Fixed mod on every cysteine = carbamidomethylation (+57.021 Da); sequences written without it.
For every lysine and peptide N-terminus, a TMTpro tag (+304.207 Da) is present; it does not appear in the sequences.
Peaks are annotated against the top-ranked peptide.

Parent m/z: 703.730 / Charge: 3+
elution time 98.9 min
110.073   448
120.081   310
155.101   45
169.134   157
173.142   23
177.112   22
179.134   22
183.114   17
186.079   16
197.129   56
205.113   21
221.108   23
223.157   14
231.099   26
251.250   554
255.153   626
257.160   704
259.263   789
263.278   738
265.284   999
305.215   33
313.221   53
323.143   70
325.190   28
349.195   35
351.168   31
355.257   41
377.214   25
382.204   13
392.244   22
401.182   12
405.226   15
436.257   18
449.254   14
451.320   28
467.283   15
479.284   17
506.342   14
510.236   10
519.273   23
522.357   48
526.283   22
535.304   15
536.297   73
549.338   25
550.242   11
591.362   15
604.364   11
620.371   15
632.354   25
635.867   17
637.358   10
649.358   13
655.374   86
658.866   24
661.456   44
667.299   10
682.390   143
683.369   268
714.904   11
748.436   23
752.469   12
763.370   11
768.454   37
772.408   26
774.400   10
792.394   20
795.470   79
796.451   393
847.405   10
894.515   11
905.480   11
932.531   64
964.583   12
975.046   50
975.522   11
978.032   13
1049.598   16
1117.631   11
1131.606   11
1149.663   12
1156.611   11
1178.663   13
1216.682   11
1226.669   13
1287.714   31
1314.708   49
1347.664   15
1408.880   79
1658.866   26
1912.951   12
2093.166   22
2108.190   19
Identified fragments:
* 451.32 = y1 +K
* 522.36 = y2 +A
* 682.39 = y3 +C
* 795.47 = y4 +L
* 932.53 = y5 +H
* 1216.68 = y8 +VGQ
* 392.24 = b1 +S
* 479.28 = b2 +S
* 536.30 = b3 +G
* 683.37 = b4 +F
* 796.45 = b5 +L
* 1049.60 = b8 +PVG
* 1314.71 = b10 +QH
* 1658.87 = b13 +LCA
* 649.36 = b10-NH3++
* 655.37 = a4
* 768.45 = a5
* 632.35 = PVGQHL internal
* 110.07 = Imm-H
* 120.08 = Imm-F
* 305.22 = cleaved tag
Match: SSGFLPVGQHLCAK
Est. probability: 99%
Molecular formula: C82[13C]14H155N21[15N]4O25S; Calculated monoisotopic mass: 2108.1698 Da; Matched intensity: 27%; Order not fixed by the main ion series: V7-G8

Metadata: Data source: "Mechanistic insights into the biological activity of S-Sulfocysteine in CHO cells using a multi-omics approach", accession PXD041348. Source species: Cricetulus griseus. Experimental condition: run type: fraction series; strain: CHO-K1 GS; material: cells; extract: tryptic peptides, high pH reversed-phase fraction; fraction: fraction 4. Proteins were digested with trypsin. The mass spectrometer was timsTOF Pro.